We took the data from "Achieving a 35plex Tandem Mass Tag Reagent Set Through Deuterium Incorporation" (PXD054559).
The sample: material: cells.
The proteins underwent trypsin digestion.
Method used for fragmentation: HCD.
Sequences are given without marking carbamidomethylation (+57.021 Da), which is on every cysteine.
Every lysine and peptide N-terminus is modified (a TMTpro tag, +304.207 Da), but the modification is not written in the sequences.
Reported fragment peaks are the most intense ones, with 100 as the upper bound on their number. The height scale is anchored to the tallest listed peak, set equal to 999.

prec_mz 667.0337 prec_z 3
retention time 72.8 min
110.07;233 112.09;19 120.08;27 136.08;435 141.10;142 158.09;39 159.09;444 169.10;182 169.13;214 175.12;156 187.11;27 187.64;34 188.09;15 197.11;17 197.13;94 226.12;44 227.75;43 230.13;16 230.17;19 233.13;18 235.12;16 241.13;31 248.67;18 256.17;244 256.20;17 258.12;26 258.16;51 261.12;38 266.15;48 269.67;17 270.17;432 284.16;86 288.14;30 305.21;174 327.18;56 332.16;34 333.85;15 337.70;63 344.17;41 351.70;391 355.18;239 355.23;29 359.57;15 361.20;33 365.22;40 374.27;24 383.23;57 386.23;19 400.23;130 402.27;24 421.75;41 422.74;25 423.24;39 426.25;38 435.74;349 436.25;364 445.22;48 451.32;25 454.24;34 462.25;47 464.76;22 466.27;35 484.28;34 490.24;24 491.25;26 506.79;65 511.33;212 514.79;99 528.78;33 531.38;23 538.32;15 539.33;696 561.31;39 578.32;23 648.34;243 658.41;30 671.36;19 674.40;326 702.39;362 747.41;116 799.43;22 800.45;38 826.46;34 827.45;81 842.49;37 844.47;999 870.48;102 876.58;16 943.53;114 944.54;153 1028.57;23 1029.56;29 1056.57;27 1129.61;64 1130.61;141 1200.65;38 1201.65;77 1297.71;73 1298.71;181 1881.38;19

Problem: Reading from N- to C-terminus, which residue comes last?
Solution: Arginine, i.e. R.

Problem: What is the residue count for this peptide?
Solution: 14 residues in total.

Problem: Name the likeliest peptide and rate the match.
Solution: PHYPAWVPVSVTWR
Chance of being right: 99%

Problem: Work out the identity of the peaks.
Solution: 175.12 = y(1); 361.20 = y(2); 462.25 = y(3); 561.31 = y(4); 648.34 = y(5); 747.41 = y(6); 844.47 = y(7); 422.74 = y(7)^2; 943.53 = y(8); 1129.61 = y(9); 1200.65 = y(10); 1297.71 = y(11); 402.27 = b(1); 539.33 = b(2); 270.17 = b(2)^2; 702.39 = b(3); 351.70 = b(3)^2; 799.43 = b(4); 400.23 = b(4)^2; 870.48 = b(5); 435.74 = b(5)^2; 1056.57 = b(6); 528.78 = b(6)^2; 578.32 = b(7)^2; 158.09 = y(1)-17; 344.17 = y(2)-17; 445.22 = y(3)-17; 826.46 = y(7)-18; 827.45 = y(7)-17; 374.27 = a(1); 511.33 = a(2); 674.40 = a(3); 842.49 = a(5); 1028.57 = a(6); 141.10 = int PA-28; 169.10 = int PA; 169.13 = int VP-28; 187.11 = int VS; 197.13 = int VP; 230.13 = int AW-28; 233.13 = int YP-28; 258.12 = int AW; 261.12 = int YP; 266.15 = int PVS-18; 284.16 = int PVS; 288.14 = int TW; 332.16 = int YPA; 355.18 = int PAW; 383.23 = int VPVS; 454.24 = int PAWV; 484.28 = int PVSVT; 110.07 = immonium H; 112.09 = immonium R-17; 136.08 = immonium Y; 159.09 = immonium W; 305.21 = cleaved tag; 436.25 = b(5)^2 isotope

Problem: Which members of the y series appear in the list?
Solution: y1, y2, y3, y4, y5, y6, y7, y8, y9, y10 and y11.

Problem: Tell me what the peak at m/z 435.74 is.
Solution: m/z 435.74 corresponds to b(5)^2, i.e. the first 5 residues (PHYPA), charge 2+.

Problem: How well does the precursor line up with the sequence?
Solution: Theoretical m/z 667.0340; mass error -0.4 ppm.

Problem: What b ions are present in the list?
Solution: b1, b2, b3, b4, b5, b6 and b7.